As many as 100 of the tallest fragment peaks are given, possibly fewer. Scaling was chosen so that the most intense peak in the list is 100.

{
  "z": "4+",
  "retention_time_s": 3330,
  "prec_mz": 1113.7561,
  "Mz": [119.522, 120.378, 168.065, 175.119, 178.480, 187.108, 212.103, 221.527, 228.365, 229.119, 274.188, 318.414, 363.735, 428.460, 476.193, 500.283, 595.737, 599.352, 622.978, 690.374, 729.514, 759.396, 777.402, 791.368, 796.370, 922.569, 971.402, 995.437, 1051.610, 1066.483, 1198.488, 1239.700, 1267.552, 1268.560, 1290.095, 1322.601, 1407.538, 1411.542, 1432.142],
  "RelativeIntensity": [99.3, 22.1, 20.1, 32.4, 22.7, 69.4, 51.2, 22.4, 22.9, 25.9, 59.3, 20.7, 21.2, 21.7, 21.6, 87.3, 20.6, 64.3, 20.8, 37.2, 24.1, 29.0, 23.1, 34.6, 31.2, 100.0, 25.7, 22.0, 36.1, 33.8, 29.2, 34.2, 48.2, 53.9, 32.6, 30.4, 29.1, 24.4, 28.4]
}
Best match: (tmtpro)-AEGQSC(cam)ESNPNLGYPC(cam)NHVM(ox)LSC(cam)C(cam)EGEEPLIVPEVR - 90%
Monoisotopic mass: 4450.9921 Da; Mass error: +0.7 ppm; Intensity explained: 42%; Bond coverage: 10 of 35; Taxon: Homo sapiens; Neutral mass: 4450.995 Da; Order not fixed by the main ion series: A1-Q4, C6-E7, S8-N9, P10-E27, P29-I31, P33-E34
What each peak is: {"922.569": "y8", "500.283": "y4", "599.352": "y5", "274.188": "y2", "1268.560": "b9 M+1", "1267.552": "b9", "690.374": "b4", "1051.610": "y9", "1066.483": "b7", "175.119": "y1", "759.396": "b5-H2O", "777.402": "b5"}

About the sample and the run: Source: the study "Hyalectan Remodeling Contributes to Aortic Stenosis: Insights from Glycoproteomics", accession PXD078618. In terms of species, the sample is from Homo sapiens. The protease used was trypsin. Which instrument and fragmentation? Orbitrap Ascend and HCD.